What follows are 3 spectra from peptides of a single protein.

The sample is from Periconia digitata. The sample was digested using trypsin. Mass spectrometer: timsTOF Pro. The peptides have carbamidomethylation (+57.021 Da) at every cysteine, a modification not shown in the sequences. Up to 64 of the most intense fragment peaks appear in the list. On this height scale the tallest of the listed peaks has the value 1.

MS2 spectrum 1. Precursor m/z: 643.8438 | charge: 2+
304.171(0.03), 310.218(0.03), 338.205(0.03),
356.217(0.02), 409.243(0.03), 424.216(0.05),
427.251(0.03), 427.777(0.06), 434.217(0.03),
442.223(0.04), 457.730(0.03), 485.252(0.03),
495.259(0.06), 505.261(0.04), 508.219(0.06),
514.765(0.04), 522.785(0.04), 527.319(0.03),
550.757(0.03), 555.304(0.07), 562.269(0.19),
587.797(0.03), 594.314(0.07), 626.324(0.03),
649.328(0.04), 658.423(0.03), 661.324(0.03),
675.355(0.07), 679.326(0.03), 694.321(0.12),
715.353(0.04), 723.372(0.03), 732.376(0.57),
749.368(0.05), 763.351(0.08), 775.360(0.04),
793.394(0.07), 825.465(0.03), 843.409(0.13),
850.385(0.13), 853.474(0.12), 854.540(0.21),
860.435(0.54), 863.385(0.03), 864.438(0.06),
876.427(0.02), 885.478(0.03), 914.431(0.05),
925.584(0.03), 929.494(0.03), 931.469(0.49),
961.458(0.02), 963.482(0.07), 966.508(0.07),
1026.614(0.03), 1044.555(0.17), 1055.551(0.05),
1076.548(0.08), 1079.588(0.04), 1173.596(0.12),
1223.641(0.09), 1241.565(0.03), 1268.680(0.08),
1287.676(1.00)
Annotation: 434.217 y3 +MQR, 562.269 y4 +Q, 675.355 y5 +L, 732.376 y6 +G, 860.435 y7 +Q, 931.469 y8 +A, 1044.555 y9 +L, 522.785 y9++, 356.217 b3 +ELL, 427.251 b4 +A, 555.304 b5 +Q, 853.474 b8 +GLQ, 715.353 y6-NH3, 843.409 y7-NH3, 914.431 y8-NH3, 457.730 y8-NH3++, 338.205 b3-H2O, 409.243 b4-H2O, 594.314 b6-H2O, 966.508 b9-H2O, 527.319 a5
Putative IDs:
1) ELLAQGLQMQR, confident, 99%

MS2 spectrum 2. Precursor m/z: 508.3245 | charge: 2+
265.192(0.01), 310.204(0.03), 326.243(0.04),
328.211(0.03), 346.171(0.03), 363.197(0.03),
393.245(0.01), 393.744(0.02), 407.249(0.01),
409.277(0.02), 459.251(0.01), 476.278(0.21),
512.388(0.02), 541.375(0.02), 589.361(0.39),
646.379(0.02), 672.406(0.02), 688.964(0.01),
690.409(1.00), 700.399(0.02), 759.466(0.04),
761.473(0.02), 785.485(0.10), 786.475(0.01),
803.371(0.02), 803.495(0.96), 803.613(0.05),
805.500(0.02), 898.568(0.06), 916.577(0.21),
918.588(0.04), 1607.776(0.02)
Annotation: 363.197 y3 +STR, 476.278 y4 +I, 589.361 y5 +L, 690.409 y6 +T, 803.495 y7 +L, 916.577 y8 +L, 326.243 b3 +VLL, 346.171 y3-NH3, 459.251 y4-NH3, 672.406 y6-H2O, 785.485 y7-H2O, 786.475 y7-NH3, 393.245 y7-H2O++, 898.568 y8-H2O, 409.277 b4-H2O
Putative IDs:
1) VLLTLISTR, confident, 99%

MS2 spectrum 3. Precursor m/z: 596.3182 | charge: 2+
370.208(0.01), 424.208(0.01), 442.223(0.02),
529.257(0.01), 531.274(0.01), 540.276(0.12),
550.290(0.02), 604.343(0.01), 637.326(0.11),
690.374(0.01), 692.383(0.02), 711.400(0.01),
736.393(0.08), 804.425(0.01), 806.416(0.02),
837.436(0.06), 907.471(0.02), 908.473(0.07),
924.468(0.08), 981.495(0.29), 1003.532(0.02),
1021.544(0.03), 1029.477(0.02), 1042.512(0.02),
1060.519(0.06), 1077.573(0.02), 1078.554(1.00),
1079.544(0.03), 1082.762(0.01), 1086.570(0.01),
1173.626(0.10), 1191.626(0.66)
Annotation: 550.290 y4, 637.326 y5 +S, 736.393 y6 +V, 837.436 y7 +T, 924.468 y8 +S, 981.495 y9 +G, 1078.554 y10 +P, 1060.519 y10-H2O, 531.274 y10-NH3++, 1191.626 p, 442.223 int(PGSTV), 529.257 int(PGSTVS)
Putative IDs:
1) IPGSTVSFVER, confident, 99%

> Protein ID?
Eukaryotic translation initiation factor 3 subunit C (NIP1, A0A9W4XYQ9).

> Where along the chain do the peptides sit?
VLLTLISTR (288-296), IPGSTVSFVER (358-368), ELLAQGLQMQR (570-580).

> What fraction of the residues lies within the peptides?
31 of its 855 residues (4%).